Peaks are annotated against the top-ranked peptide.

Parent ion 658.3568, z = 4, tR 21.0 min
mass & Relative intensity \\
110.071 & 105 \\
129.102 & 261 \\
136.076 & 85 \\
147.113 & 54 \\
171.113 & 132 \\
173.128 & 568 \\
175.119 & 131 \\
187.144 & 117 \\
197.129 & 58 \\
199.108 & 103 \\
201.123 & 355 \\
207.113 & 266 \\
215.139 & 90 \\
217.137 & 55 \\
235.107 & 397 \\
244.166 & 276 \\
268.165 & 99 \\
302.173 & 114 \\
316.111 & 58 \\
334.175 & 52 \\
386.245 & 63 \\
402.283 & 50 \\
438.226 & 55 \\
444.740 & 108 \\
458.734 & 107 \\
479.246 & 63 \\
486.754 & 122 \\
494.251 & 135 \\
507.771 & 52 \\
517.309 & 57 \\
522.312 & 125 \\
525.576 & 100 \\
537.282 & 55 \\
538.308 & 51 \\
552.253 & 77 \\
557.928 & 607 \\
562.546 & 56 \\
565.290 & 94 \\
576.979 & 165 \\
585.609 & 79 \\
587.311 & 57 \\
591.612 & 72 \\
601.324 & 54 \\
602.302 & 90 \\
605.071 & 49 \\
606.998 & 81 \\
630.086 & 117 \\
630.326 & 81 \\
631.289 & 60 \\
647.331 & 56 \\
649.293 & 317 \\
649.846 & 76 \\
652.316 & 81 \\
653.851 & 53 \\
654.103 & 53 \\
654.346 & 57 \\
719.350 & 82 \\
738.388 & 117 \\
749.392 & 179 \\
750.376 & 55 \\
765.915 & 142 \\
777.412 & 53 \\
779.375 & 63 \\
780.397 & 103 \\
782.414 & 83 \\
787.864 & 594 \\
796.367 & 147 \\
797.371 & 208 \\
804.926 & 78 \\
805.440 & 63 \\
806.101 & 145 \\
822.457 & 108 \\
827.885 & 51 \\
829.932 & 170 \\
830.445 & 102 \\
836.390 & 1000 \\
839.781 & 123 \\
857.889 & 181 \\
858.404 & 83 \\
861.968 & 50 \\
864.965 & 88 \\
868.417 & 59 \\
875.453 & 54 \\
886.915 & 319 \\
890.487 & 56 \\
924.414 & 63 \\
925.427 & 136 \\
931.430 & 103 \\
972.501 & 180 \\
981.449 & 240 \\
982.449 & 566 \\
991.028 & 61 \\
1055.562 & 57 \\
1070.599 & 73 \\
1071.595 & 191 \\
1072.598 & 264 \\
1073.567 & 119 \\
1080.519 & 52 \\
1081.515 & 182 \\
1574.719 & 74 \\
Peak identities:
  972.501 y8
  749.392 y20^3+
  806.101 y22^3+
  765.915 y13^2+
  494.251 b10^2+
  175.119 y1
  522.312 b5
  839.781 y23^3+
  486.754 y8^2+
  738.388 y6
  630.086 y23^4+
  187.144 a2
  822.457 y14^2+
  458.734 b9^2+
  110.071 immonium H
  268.165 b3-H2O
  602.302 b12^2+
  215.139 b2
  782.414 y21^3+
  649.846 b13-H2O^2+
  197.129 b2-H2O
  438.226 y7^2+
  537.282 y9^2+
  875.453 y7
  601.324 y10^2+
  654.103 precursor-NH3^4+
  653.851 precursor-H2O^4+
Matches:
1. ITAVHEAGHAICLLKTPHSEPLHR - 99%
Mods: none; Monoisotopic mass: 2629.3911 Da; Explained intensity: 20%; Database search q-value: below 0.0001; Protein match: ATP-dependent zinc metalloprotease FtsH (ftsH, B2UMY1); Location: 551-574; Precursor neutral mass: 2629.398 Da
Apparently also in the isolation window: TVTPPTEEDEEDLDKVR, charge 3, m/z 658.32; its peaks: b2 201.123, b3 302.173, y3 402.283, y4 517.309, y13 1574.719

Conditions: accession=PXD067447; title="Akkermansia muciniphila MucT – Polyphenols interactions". The sample material stems from Akkermansia muciniphila ATCC BAA-835. Recorded for this sample: strain: MucT (ATCC BAA-835); material: cells; medium: basal medium; treatment: vehicle control; time: 12 h. Enzyme used for proteolysis: trypsin. Tandem mass spectra were obtained on Orbitrap Exploris 480 by means of HCD fragmentation.